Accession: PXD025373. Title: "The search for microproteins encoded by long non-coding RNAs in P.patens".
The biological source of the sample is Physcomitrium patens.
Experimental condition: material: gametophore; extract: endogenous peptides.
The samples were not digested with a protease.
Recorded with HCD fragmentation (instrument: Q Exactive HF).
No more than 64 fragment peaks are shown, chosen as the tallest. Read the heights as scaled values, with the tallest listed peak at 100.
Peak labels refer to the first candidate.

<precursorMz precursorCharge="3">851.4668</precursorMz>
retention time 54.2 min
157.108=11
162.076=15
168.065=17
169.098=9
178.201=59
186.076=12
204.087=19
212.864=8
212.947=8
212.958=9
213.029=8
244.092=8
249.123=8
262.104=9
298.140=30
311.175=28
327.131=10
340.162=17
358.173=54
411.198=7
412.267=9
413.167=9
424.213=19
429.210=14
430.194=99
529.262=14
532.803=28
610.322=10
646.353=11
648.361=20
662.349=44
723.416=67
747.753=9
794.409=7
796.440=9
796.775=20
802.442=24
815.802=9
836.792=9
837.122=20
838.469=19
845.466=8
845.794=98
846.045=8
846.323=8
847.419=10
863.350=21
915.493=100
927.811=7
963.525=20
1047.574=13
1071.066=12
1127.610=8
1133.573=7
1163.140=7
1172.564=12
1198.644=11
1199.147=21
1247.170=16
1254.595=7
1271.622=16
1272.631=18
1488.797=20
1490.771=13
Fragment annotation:
610.32 y5
1488.80 y13
915.49 y16 2+
1071.07 y19 2+
1127.61 y20 2+
1198.64 y22 2+
412.27 b4
723.42 b7
532.80 b10 2+
1133.57 y10-NH3
1047.57 b10-NH3
963.53 b18-NH3 2+
845.47 parent-H2O 3+
845.79 parent-NH3 3+
1199.15 y22 2+ M+1
Interpretation: RAAIPVDNARPLQNVNGRPVTFF, 90%
PTMs: none | Formula: C114H182N36O31 | Monoisotopic mass: 2551.3772 Da | Bonds covered: 6 of 22 | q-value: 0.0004 | Residues whose order the peaks leave open: P5-D7, N8-R10, P11-R18, P19-F23